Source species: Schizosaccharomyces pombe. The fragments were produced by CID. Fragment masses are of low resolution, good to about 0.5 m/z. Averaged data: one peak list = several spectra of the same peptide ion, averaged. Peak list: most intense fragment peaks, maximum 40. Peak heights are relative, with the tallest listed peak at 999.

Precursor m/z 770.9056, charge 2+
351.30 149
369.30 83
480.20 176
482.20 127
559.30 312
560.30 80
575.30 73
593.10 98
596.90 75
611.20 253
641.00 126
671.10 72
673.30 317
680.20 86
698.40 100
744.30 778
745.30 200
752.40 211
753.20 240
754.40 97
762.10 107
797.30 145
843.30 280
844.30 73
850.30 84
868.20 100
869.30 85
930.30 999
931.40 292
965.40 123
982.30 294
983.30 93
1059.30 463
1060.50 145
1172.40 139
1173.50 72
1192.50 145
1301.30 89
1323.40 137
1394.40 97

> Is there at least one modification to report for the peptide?
Yes, it has cyclisation to pyroglutamate on Q1.

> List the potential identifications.
Q[-17.0265]KELESVANPIMAK (confident, 99%)

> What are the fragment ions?
- y5, 559.30
- y6, 673.30
- y7, 744.30
- y8, 843.30
- y9, 930.30
- y10, 1059.30
- y11, 1172.40
- b3, 369.30
- b4, 482.20
- b5, 611.20
- b6, 698.40
- b7, 797.30
- b8, 868.20
- b9, 982.30
- b11, 1192.50
- b11++, 596.90
- b12, 1323.40
- b13, 1394.40
- b5-H2O, 593.10
- b6-H2O, 680.20
- b8-H2O, 850.30
- b9-NH3, 965.40
- prec-H2O++, 762.10
- y5 isotope, 560.30
- y7 isotope, 745.30
- y8 isotope, 844.30
- y9 isotope, 931.40
- b9 isotope, 983.30
- y10 isotope, 1060.50
- y11 isotope, 1173.50

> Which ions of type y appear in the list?
y5, y6, y7, y8, y9, y10 and y11.